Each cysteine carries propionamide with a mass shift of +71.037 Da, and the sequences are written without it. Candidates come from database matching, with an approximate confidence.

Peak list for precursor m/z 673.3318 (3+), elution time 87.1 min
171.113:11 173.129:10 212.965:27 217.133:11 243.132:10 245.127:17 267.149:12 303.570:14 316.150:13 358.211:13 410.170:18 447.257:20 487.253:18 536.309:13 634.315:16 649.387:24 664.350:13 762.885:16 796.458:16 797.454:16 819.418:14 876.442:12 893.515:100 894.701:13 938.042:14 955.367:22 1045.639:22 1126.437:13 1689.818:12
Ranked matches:
#1 FFDMWGGNVAPFIEFLK: 0.90
Mods: none | Molecular formula: C100H136N20O23S | Monoisotopic mass: 2016.9808 Da | Precursor error: -3.6 ppm | Explained intensity: 58% | Protein: Protein FAM3C (FAM3C, A5PKI3) | Location: 121-137 | Protein's organism: Bos taurus | Measured neutral mass: 2016.974 Da
Peak identities:
536.31  y4
649.39  y5 +I
796.46  y6 +F
893.52  y7 +P
447.26  y7++
410.17  b3 +FFD
955.37  b8
267.15  a2
171.11  int(VA)
217.13  int(PF-CO)
243.13  int(IE)
245.13  int(PF)
358.21  int(PFI)
487.25  int(PFIE)

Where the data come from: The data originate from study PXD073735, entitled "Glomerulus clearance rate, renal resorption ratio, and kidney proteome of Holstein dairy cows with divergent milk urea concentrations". Sample: Bos taurus. Sample conditions: strain: German Holstein; material: kidney cortex and medulla; medium: total mixed ration, 15% crude protein. Proteolytic enzyme: trypsin. Spectrometer: Q Exactive HF.